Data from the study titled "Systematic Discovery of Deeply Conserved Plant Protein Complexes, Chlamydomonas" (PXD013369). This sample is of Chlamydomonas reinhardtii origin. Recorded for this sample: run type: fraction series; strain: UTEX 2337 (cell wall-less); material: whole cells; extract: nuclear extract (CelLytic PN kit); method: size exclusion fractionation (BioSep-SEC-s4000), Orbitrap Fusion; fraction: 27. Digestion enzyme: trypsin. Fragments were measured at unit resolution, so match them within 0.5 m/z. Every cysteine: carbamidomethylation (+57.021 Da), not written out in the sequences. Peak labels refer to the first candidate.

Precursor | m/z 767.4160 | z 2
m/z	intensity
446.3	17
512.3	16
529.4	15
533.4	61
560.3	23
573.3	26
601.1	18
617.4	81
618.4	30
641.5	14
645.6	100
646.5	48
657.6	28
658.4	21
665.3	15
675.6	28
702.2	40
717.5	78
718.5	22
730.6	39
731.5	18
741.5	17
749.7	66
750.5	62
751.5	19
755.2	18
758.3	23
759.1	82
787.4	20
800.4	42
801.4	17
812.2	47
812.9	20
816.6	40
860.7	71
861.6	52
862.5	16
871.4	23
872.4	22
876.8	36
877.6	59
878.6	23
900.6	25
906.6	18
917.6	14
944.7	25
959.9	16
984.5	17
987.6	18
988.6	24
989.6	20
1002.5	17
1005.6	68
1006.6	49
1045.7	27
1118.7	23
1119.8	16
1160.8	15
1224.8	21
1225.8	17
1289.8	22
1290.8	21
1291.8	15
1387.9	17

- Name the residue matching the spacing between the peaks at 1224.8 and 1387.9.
  Here the gap is 163.1, a match for tyrosine (Y) with its residue mass of 163.1.

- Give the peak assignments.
  - y4+, 560.3
- y5+ +G, 617.4
- y6+ +I, 730.6
- y7+ +F, 877.6
- y8+ +Q, 1005.6
- y9+ +I, 1118.7
- y11+ +GN, 1289.8
- y11++, 645.6
- y12++ +L, 702.2
- b5+, 529.4
- b8+ +QFI, 917.6
- b11+ +GHL, 1224.8
- b12+ +Y, 1387.9
- y8-NH3+, 988.6
- b5-NH3+, 512.3
- b7-NH3+, 787.4
- b8-NH3+, 900.6
- y5+ 13C, 618.4
- y6+ 13C, 731.5
- y7+ 13C, 878.6
- y8+ 13C, 1006.6
- y9+ 13C, 1119.8
- b11+ 13C, 1225.8
- y11+ 13C, 1290.8

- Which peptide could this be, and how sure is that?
  MLGNIQFIGHLYK
Assignment confidence: 0.99

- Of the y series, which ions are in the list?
  y4, y5, y6, y7, y8, y9, y11 and y12.

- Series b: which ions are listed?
  b5, b8, b11 and b12.